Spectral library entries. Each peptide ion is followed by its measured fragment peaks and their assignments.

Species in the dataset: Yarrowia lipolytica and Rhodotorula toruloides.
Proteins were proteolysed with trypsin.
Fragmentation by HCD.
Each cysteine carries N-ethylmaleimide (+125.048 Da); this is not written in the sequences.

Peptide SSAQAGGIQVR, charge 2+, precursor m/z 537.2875
129.065 / 3 internal AG
131.080 / 2 internal SA-CO
147.075 / 6 a2
157.060 / 7 b2-H2O
159.075 / 2 internal SA
172.107 / 1 internal AQ-CO
175.070 / 9 b2
175.118 / 7 y1
178.327 / 1
183.075 / 8
200.102 / 21 internal AQ
228.097 / 21 b3-H2O
245.123 / 1
246.107 / 4 b3
261.154 / 1
263.134 / 11
269.122 / 2 internal SAQ-H2O
271.139 / 4 internal AQA
274.186 / 5 y2
287.134 / 4 internal SAQ
297.118 / 2
299.135 / 1
311.136 / 1
315.189 / 1 y6++
339.129 / 2
346.170 / 2 a4
356.155 / 4 b4-H2O
357.140 / 2 b4-NH3
358.172 / 1 internal SAQA
368.155 / 2
374.166 / 10 b4
382.208 / 2
384.233 / 1 y3-H2O
392.156 / 1
400.181 / 4
402.245 / 13 y3
405.732 / 20
406.226 / 2 y8-NH3++
409.181 / 2
410.165 / 3
414.737 / 7 y8++
417.209 / 2 a5
427.193 / 3 b5-H2O
428.178 / 3 b5-NH3
432.737 / 4
433.228 / 1
441.741 / 6 y9-NH3++
445.203 / 9 b5
450.255 / 5 y9++
493.234 / 3
502.222 / 2 b6
515.329 / 5 y4
519.772 / 1
528.280 / 3 prec-H2O++
540.323 / 2
564.273 / 3
572.350 / 17 y5
625.412 / 1
629.371 / 91 y6
700.409 / 100 y7
703.836 / 3
811.439 / 11 y8-NH3
828.466 / 25 y8
882.477 / 2 y9-NH3
899.503 / 10 y9
Probability correct: 99%